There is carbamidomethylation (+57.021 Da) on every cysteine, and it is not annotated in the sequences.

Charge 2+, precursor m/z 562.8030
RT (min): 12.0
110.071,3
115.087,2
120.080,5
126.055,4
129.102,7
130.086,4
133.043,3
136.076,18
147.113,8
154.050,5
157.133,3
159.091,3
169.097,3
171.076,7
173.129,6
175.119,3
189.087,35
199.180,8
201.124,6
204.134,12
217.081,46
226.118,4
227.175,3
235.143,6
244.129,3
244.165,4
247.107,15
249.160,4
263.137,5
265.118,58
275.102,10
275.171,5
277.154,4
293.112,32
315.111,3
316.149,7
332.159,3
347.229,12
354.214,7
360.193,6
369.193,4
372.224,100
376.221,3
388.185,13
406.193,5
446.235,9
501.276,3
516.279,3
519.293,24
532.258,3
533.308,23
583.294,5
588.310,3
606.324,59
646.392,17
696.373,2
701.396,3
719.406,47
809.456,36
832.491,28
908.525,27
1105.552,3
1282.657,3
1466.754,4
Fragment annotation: y1 = 147.113; y2 = 204.134; y3 = 275.171; y4 = 372.224; y5 = 519.293; y7 = 719.406; y8 = 832.491; b2 = 293.112; b3 = 406.193; y1-H2O = 129.102; y1-NH3 = 130.086; y4-H2O = 354.214; y7-H2O = 701.396; b2-H2O = 275.102; b3-H2O = 388.185; a2 = 265.118; internal-PA = 169.097; internal-LS-CO = 173.129; internal-LL-CO = 199.180; internal-LS = 201.124; internal-PAG = 226.118; internal-LL = 227.175; internal-YL-CO = 249.160; internal-YL = 277.154; internal-SFP = 332.159; Imm-F = 120.080; Imm-Y = 136.076
Matches:
1. EYLLSFPAGK	high, 99%
Mods: none; Calculated mass: 1123.5914 Da; Precursor error: +0.1 ppm; Bond coverage: 7 of 9; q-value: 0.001; Observed mass: 1123.591 Da

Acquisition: Sample conditions: material: cells. Peptides were generated by digestion with trypsin. Acquired on Orbitrap Fusion Lumos.